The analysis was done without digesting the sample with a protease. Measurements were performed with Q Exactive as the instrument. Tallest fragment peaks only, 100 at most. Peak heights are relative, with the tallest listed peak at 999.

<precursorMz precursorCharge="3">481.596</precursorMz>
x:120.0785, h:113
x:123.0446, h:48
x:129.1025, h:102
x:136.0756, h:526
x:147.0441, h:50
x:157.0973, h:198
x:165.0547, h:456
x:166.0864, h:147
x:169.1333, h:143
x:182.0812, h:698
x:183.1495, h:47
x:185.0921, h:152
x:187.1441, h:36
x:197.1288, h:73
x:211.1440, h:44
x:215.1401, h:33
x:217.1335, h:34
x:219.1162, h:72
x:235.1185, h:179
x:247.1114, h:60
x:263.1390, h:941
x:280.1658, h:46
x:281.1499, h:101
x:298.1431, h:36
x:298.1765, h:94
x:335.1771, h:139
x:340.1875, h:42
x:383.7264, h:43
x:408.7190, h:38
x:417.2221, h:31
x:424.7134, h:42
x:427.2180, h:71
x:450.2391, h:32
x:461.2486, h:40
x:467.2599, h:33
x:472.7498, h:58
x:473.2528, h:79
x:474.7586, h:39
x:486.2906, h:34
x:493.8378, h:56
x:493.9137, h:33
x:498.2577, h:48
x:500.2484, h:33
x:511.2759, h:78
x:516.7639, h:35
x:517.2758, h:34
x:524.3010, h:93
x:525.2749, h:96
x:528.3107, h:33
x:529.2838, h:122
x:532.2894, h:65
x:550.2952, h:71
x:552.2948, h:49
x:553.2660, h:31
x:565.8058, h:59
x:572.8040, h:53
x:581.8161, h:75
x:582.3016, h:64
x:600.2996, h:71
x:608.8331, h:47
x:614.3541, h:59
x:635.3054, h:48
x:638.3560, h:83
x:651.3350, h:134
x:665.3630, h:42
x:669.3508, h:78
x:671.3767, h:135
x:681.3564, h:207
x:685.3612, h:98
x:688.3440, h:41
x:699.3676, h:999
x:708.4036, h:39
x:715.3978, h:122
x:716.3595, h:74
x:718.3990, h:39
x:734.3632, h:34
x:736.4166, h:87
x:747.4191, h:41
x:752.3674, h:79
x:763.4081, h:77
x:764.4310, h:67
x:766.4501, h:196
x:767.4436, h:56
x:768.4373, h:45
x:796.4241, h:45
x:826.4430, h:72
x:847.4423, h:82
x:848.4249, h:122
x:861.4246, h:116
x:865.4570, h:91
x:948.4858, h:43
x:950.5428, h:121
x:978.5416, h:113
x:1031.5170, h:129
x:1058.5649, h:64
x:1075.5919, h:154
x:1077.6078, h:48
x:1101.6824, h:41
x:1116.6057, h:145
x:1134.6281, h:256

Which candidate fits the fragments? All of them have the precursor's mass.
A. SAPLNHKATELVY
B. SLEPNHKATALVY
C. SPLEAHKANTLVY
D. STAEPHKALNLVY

Final answer: C, SPLEAHKANTLVY.

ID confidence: very high, 99%
Interpreted peaks:
| m/z | ion |
|---|---|
| 136.0756 | Y immonium |
| 157.0973 | a2 |
| 182.0812 | y1 |
| 185.0921 | b2 |
| 263.1390 | y2-H2O |
| 280.1658 | b3-H2O |
| 281.1499 | y2 |
| 298.1765 | b3 |
| 340.1875 | internal PLE |
| 408.7190 | b8-H2O²⁺ |
| 427.2180 | b4 |
| 473.2528 | y8²⁺ |
| 498.2577 | b5 |
| 516.7639 | b10-NH3²⁺ |
| 525.2749 | b10²⁺ |
| 572.8040 | b11-H2O²⁺ |
| 581.8161 | b11²⁺ |
| 635.3054 | b6 |
| 763.4081 | b7 |
| 948.4858 | b9 |
| 1031.5170 | b10-H2O |